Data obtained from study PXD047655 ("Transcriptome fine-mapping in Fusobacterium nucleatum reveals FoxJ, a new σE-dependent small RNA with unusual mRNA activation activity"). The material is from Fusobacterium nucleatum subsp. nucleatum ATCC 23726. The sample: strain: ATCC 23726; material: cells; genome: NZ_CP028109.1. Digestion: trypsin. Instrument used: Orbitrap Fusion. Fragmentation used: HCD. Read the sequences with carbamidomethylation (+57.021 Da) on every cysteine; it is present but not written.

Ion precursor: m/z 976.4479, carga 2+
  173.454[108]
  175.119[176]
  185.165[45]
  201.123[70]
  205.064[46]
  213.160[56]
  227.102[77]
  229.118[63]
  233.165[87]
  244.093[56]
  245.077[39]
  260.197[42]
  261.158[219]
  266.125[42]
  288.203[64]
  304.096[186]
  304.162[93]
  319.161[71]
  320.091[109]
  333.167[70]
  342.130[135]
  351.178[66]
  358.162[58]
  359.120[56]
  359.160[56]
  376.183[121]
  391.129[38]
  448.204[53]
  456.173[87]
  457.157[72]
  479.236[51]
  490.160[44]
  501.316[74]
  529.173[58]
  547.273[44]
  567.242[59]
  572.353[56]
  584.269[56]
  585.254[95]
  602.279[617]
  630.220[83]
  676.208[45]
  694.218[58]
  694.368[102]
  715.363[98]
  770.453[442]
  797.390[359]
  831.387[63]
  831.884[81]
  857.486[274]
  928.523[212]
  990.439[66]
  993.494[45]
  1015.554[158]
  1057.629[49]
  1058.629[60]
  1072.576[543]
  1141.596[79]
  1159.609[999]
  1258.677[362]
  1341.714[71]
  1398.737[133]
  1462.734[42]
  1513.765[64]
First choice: MGDADGM[Oxidation]VSGSASPTANVLR (99%)
Elemental formula: C77H130N24O31S2
Calculated monoisotopic mass: 1950.8775 Da
Precursor mass error: +1.9 ppm
Bonds covered: 13 of 19
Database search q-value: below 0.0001
Protein match: Phosphate acetyltransferase (pta, D5RD20)
Neutral mass: 1950.881 Da
Assigned peaks: 1159.609 = y12 | 1072.576 = y11 | 770.453 = y7 | 1258.677 = y13 | 857.486 = y8 | 928.523 = y9 | 304.096 = b3 | 175.119 = y1 | 1015.554 = y10 | 1398.737 = y15-CH4SO | 320.091 = int(DGM[Oxidation]) | 630.220 = b7-CH4SO | 1141.596 = y12-H2O | 501.316 = y4 | 1341.714 = y14-CH4SO | 288.203 = y2 | 1513.765 = y16-CH4SO | 529.173 = b6-H2O | 694.218 = b7 | 359.120 = int(GDAD) | 572.353 = y5 | 213.160 = int(VL) | 244.093 = int(GDA) | 205.064 = int(GM[Oxidation]) | 185.165 = int(VL-CO) | 676.208 = b7-H2O | 490.160 = b5 | 1462.734 = y15 | 391.129 = int(ADGM[Oxidation])
Probably mixed in: NVHQLEELNEAQVEGDK (2+), giving 319.161 = y3 | 351.178 = b3 | 448.204 = y4 | 479.236 = b4 | 547.273 = y5